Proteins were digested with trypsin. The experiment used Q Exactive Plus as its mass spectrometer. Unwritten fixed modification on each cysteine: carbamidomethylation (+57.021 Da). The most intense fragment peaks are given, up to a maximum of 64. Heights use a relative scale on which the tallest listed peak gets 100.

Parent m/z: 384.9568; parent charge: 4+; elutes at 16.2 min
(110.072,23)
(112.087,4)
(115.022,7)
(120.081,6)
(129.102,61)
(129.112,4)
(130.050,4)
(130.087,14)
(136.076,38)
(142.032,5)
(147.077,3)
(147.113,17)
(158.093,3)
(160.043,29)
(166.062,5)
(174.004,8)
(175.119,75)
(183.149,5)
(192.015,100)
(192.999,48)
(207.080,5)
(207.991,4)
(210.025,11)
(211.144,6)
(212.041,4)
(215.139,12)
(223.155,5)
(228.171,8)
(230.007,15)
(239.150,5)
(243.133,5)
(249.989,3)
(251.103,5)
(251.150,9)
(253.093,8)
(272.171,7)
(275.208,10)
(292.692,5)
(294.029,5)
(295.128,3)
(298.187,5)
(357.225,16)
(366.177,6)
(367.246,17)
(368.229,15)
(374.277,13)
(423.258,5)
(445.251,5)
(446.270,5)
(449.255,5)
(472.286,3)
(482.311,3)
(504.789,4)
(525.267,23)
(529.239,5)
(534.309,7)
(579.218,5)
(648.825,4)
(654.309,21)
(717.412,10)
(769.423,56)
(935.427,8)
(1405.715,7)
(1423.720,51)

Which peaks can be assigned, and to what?
y1 +K = 147.113, y2 +K = 275.208, y3 +V = 374.277, y6 +DEV = 717.412, y7^2 +K = 423.258, y8^2 +Y = 504.789, y11 +HDY = 1423.720, b2 +LH = 251.150, b3 +D = 366.177, b4 +Y = 529.239, b7 +YKD = 935.427, y1-18 = 129.102, y1-17 = 130.087, y5-18^2 = 292.692, y11-18 = 1405.715, a2 = 223.155, int(HDYY) = 579.218, imm H = 110.072, imm Y = 136.076

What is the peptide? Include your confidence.
#1 LHDYYKDEVVKK [confident, 99%]

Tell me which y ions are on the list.
y1, y2, y3, y6, y7, y8 and y11.